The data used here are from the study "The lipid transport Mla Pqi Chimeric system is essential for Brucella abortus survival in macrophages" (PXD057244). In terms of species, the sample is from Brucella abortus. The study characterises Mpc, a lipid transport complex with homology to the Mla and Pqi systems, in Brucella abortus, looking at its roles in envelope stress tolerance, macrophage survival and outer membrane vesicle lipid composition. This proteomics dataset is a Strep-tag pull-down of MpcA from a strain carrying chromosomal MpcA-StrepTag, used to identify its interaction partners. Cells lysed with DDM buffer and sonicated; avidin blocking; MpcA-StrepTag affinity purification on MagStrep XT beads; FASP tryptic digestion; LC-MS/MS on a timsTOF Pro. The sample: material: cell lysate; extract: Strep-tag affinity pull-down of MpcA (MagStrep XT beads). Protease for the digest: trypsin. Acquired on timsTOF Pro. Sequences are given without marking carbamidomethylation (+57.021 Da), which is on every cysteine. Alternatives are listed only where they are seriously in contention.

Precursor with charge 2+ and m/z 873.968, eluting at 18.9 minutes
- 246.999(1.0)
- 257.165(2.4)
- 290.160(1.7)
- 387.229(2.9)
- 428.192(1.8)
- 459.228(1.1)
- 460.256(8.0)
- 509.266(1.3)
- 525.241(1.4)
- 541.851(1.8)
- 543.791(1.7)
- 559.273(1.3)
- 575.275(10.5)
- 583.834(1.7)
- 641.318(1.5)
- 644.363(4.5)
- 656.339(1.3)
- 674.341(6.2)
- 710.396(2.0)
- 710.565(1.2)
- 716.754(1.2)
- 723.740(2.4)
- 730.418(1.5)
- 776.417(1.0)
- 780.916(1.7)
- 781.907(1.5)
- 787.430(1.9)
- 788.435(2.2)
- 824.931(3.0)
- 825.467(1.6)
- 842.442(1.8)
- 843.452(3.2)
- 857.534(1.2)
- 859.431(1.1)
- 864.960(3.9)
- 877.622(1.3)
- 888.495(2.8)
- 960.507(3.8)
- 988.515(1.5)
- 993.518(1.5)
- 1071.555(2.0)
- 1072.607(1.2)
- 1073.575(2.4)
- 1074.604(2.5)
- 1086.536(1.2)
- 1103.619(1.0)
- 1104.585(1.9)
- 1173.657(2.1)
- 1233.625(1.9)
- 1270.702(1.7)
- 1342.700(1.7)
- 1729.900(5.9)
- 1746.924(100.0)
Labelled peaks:
- 460.256: y5
- 575.275: y6
- 674.341: y7
- 787.430: y8
- 888.495: y9
- 780.916: y15^2
- 387.229: b4
- 644.363: b6
- 960.507: b9
- 1073.575: b10
- 656.339: y7-18
- 1086.536: y11-17
- 1342.700: y13-18
- 842.442: b8-17
- 864.960: p-18^2
- 1746.924: p
Proposed peptides:
1. VSISKENTTIVDGAGQK 0.99
Mods: none
Intensity explained: 70%
Bonds covered: 8 of 16
Protein match: Chaperonin GroEL (groEL, P0CB35)
Measured neutral mass: 1745.921 Da
Order taken from the database: V1-S2, I3-S4, K5-E6, N7-T8, G13-K17